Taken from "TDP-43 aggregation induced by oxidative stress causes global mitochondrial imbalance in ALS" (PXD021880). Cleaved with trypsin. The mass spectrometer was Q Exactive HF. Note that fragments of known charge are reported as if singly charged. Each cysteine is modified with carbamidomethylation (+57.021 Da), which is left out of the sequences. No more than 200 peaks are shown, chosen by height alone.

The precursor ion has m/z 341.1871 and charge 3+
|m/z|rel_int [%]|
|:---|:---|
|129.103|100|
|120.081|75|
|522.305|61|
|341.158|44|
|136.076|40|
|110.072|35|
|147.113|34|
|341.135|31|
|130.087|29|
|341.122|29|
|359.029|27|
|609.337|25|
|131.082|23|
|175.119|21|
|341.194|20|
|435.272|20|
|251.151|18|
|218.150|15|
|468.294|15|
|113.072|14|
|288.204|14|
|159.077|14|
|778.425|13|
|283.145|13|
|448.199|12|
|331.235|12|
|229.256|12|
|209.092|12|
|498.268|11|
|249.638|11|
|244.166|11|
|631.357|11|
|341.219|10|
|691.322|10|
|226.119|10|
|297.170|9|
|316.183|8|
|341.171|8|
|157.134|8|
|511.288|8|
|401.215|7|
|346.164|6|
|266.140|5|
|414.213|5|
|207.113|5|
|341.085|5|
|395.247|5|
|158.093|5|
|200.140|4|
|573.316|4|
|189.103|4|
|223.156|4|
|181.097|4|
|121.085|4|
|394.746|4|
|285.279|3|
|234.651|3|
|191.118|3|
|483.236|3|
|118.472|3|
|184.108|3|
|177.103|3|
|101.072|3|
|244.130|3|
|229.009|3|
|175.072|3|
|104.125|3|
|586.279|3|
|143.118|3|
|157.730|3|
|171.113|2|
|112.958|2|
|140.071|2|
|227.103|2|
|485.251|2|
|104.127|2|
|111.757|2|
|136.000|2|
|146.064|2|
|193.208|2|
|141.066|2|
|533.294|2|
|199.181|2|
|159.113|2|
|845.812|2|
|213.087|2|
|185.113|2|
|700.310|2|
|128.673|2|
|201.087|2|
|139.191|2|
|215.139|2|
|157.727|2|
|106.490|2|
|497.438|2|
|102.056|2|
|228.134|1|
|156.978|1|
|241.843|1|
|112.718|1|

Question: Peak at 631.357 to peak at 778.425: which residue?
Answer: The two peaks differ by 147.068; this matches phenylalanine (F), residue mass 147.068.

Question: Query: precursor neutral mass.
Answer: 1020.539 Da, where the mass equals 3 times (m/z − 1.00728).

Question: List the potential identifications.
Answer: DKFYHLAK
Match probability: 99%

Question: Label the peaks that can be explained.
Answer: 110.072 immonium H | 120.081 immonium F | 121.085 immonium F isotope | 129.103 y1-H2O | 130.087 y1-NH3 | 136.076 immonium Y | 147.113 y1 | 200.140 y2-H2O | 218.150 y2 | 226.119 b2-H2O | 227.103 b2-NH3 | 234.651 y4 2+ | 244.130 b2 | 316.183 y5 2+ | 331.235 y3 | 346.164 b5 2+ | 414.213 int YHL | 448.199 int FYH | 468.294 y4 | 485.251 int YHLA | 631.357 y5 | 691.322 b5 | 778.425 y6

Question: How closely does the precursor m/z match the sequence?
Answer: The expected m/z is 341.1870, making the error +0.2 ppm.

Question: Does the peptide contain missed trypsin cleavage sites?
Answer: 1, after K2.